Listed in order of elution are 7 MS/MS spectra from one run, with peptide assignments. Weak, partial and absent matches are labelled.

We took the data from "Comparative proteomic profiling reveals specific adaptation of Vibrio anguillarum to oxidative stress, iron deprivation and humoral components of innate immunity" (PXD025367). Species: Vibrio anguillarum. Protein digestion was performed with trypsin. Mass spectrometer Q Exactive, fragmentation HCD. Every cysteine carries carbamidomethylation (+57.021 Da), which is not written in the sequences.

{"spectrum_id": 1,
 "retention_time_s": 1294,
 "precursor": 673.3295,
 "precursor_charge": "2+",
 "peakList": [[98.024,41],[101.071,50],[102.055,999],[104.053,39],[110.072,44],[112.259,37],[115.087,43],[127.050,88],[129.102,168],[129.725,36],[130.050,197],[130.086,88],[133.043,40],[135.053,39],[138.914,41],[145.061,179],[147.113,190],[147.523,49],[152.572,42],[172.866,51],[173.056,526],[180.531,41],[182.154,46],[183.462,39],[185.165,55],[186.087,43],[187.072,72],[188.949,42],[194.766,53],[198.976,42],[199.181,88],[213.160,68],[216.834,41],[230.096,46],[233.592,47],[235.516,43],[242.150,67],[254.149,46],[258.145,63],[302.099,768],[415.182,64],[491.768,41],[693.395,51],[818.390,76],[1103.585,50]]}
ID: DGELLGQDEIEK [moderate, 80%]
Peak identities: 101.071 (immonium Q) | 102.055 (immonium E) | 129.102 (y1-H2O) | 130.086 (y1-NH3) | 145.061 (a2) | 147.113 (y1) | 173.056 (b2) | 258.145 (y2-H2O) | 302.099 (b3) | 415.182 (b4) | 818.390 (y7)

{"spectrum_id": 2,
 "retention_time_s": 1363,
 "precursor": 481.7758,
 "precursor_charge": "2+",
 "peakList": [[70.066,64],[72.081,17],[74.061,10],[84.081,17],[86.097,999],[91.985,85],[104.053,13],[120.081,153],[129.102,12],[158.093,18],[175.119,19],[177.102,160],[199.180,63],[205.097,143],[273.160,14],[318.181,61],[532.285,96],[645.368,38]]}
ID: GFLLGATAGR [moderate, 75%]
Peak identities: 74.061 (immonium T) | 86.097 (immonium L/I) | 120.081 (immonium F) | 158.093 (y1-NH3) | 175.119 (y1) | 177.102 (a2) | 205.097 (b2) | 318.181 (b3) | 532.285 (y6) | 645.368 (y7)

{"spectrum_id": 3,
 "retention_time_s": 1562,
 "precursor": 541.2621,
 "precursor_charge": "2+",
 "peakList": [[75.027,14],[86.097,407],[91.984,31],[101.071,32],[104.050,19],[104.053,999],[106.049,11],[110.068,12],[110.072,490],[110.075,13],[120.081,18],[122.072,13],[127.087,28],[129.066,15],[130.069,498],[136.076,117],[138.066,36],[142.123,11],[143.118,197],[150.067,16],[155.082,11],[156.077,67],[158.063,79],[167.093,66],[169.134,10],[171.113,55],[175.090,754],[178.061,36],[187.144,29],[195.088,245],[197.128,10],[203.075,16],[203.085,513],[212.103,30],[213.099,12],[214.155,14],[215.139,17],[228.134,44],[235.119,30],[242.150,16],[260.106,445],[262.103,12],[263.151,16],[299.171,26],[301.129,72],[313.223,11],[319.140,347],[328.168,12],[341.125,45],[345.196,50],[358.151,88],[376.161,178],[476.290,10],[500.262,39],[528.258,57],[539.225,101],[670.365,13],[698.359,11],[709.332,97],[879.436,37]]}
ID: unidentified

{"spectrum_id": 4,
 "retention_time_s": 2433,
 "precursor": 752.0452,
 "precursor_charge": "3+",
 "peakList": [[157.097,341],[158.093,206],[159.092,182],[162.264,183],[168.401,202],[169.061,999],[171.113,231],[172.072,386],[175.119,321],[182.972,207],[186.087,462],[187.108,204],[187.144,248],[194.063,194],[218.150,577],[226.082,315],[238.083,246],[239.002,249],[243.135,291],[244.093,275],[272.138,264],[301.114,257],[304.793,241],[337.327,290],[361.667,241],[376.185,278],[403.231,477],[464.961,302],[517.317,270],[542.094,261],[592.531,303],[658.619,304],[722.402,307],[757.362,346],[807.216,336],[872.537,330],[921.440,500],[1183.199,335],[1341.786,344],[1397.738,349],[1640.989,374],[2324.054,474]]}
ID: no confident match

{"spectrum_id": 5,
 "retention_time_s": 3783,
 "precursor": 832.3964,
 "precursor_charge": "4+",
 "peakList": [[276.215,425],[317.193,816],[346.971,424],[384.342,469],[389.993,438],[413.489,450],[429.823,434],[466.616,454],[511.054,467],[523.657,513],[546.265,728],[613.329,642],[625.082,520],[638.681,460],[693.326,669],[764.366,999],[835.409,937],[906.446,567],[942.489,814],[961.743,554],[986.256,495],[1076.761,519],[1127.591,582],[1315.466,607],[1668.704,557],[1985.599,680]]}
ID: no peptide assigned
A peptide near this m/z would explain some peaks: RVEIDESLM(ox)EDDKEMLEDLIAAAFNDAAR, charge 4, m/z 832.15; its peaks: 317.193 (y3) | 546.265 (y5) | 613.329 (b5) | 764.366 (y7) | 835.409 (y8) | 906.446 (y9) | 942.489 (b8)

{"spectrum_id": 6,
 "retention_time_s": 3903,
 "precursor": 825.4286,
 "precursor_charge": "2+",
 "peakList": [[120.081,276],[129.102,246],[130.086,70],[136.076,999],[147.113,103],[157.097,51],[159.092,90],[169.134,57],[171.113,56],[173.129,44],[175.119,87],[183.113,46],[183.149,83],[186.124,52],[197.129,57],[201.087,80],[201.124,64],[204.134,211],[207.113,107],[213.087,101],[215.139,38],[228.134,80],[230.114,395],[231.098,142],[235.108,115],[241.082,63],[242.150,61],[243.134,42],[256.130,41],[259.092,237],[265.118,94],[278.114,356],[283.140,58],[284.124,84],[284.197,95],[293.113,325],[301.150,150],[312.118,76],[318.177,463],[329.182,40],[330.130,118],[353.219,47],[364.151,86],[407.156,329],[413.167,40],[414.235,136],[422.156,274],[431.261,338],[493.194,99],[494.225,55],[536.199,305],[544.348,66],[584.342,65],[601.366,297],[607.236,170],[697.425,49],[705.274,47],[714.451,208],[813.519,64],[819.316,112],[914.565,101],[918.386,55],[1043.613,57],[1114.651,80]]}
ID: none found

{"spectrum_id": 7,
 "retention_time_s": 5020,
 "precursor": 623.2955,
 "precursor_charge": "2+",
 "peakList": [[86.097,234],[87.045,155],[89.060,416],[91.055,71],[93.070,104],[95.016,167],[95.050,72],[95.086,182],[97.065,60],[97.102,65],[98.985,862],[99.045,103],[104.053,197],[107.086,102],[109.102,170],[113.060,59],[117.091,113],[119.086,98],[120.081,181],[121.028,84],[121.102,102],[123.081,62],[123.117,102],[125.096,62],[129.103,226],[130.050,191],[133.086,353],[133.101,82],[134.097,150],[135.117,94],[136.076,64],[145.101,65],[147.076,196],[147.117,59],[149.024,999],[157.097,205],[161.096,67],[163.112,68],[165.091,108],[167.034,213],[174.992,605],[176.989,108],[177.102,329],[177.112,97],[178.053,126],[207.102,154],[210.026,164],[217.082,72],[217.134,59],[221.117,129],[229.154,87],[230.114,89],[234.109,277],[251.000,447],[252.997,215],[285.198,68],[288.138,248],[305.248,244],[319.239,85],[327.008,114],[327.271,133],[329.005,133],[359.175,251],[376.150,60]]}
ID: unknown